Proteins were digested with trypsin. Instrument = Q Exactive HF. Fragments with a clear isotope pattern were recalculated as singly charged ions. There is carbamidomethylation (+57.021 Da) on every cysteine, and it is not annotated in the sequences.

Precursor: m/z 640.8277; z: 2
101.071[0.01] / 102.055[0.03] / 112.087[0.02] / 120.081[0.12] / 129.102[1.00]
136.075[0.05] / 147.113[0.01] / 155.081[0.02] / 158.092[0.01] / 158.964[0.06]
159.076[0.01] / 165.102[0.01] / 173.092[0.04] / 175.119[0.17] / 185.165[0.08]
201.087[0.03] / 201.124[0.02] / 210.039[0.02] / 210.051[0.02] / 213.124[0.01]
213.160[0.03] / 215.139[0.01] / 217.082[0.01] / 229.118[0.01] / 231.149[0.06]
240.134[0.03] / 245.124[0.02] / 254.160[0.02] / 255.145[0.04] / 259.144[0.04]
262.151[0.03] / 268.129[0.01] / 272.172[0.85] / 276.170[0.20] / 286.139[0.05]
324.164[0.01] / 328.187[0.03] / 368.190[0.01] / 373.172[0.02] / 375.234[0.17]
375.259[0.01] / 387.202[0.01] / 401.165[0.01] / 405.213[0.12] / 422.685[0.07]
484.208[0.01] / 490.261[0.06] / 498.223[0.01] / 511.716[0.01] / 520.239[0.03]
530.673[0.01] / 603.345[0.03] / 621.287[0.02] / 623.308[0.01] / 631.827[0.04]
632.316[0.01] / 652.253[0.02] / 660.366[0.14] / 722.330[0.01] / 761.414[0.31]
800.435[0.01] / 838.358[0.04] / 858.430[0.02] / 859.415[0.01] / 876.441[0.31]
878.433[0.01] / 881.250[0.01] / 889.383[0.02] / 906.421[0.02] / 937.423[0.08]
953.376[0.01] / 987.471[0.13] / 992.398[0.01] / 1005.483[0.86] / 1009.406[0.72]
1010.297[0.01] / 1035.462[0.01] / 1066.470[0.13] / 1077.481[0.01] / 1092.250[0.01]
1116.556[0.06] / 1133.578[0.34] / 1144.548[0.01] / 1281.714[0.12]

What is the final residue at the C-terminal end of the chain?
Arginine, written R.

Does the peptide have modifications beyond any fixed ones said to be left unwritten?
Negative.

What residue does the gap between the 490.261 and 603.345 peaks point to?
Spacing 113.084 -> leucine or isoleucine (L/I), residue mass 113.084.

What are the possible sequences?
FKEDTGIDLSR - 0.99

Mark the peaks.
  102.055 imm. E
  112.087 imm. R-NH3
  120.081 imm. F
  158.092 y1-NH3
  159.076 internal TG
  175.119 y1
  201.124 internal LS
  217.082 internal DT
  229.118 internal ID
  245.124 y2-NH3
  259.144 b2-NH3
  262.151 y2
  276.170 b2
  286.139 internal GID
  373.172 internal KED
  375.234 y3
  387.202 b3-H2O
  405.213 b3
  490.261 y4
  520.239 b4
  603.345 y5
  621.287 b5
  631.827 prec-H2O^2
  632.316 prec-NH3^2
  660.366 y6
  761.414 y7
  858.430 y8-H2O
  859.415 y8-NH3
  876.441 y8
  906.421 b8
  987.471 y9-H2O
  1005.483 y9
  1116.556 y10-NH3
  1133.578 y10